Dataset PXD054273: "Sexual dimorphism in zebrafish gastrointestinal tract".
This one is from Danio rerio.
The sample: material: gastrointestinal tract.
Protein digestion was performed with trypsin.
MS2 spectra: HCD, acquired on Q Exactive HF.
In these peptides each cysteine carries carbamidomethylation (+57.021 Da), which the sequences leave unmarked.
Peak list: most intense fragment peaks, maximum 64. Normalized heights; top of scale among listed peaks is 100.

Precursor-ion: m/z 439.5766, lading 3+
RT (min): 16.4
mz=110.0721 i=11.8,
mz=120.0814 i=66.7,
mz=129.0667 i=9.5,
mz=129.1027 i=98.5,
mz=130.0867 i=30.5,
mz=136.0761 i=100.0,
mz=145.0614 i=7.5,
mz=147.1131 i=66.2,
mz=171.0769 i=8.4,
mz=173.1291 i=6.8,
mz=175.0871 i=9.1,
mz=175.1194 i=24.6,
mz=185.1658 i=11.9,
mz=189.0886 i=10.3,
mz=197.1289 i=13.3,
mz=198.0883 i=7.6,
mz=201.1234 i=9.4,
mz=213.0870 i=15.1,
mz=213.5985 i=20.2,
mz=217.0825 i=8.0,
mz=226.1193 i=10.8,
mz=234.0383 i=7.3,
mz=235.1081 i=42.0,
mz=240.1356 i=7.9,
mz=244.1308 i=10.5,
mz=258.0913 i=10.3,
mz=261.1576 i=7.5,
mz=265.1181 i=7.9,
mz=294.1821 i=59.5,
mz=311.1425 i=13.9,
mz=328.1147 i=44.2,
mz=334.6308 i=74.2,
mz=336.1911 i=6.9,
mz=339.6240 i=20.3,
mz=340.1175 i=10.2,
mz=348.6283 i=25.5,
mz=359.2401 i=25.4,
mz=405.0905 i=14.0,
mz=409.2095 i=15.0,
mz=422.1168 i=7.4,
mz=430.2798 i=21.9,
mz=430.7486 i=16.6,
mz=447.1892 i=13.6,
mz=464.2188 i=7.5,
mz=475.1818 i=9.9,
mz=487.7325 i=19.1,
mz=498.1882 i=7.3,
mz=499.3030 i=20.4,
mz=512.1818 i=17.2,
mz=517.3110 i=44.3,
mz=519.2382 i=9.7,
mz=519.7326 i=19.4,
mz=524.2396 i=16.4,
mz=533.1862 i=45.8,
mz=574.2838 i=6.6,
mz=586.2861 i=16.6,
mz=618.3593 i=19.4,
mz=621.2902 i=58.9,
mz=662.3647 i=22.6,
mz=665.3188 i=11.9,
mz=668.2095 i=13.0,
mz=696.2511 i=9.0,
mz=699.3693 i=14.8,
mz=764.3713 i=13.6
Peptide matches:
* GSEKPSLTSAAIR (good, 90%)
Mods: none
Molecular formula: C55H97N17O20
Theoretical neutral mass: 1315.7096 Da
Explained intensity: 14%
Cleavages seen: 7 of 12
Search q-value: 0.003
Protein: Aflatoxin B1 aldehyde reductase member 3 (akr7a3, Q6DHD5)
Precursor neutral mass: 1315.708 Da
Cleavage: one end was not made by the enzyme
Peak assignments: b2 (145.0614) | y1 (175.1194) | y3 (359.2401) | y4 (430.2798) | y5-H2O (499.3030) | y5 (517.3110) | b6 (586.2861) | y6 (618.3593) | b7 (699.3693)